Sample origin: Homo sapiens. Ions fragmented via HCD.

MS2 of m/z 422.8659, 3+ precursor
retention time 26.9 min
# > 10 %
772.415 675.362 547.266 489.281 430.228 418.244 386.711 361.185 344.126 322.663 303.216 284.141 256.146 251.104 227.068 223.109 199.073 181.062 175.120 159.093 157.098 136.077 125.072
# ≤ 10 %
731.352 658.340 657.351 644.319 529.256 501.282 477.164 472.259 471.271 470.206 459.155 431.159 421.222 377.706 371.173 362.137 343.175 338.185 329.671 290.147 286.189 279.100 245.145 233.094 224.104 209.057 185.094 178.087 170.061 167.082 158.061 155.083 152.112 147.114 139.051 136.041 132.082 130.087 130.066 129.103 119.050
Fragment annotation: y1 at 147.114 | y2 at 303.216 | y2²⁺ at 152.112 | y3 at 418.244 | y4 at 489.281 | y4²⁺ at 245.145 | y5 at 675.362 | y5²⁺ at 338.185 | y6 at 772.415 | y6²⁺ at 386.711 | y7²⁺ at 430.228 | y1-H2O at 129.103 | y1-NH3 at 130.087 | y2-NH3 at 286.189 | y4-H2O at 471.271 | y4-NH3 at 472.259 | y5-H2O at 657.351 | y5-NH3 at 658.340 | y5-NH3²⁺ at 329.671 | y6-H2O²⁺ at 377.706 | y7-H2O²⁺ at 421.222 | b2-H2O at 227.068 | b4-H2O at 477.164 | SP-CO internal at 157.098 | SP-H2O internal at 167.082 | SP internal at 185.094 | YS-CO internal at 223.109 | YS-H2O internal at 233.094 | YS internal at 251.104 | PW-CO internal at 256.146 | DY internal at 279.100 | PW internal at 284.141 | ADR internal at 343.175 | SPW internal at 371.173 | PWAD internal at 470.206 | WADR internal at 529.256 | imm. Y at 136.077 | imm. W at 159.093
Top candidate: EDYSPWADRK
Probability correct: 99%
PTMs: none
Elemental formula: C56H79N15O19
Theoretical neutral mass: 1265.5677 Da
Intensity explained: 72%
Bond coverage: 7 of 9
Neutral mass: 1265.576 Da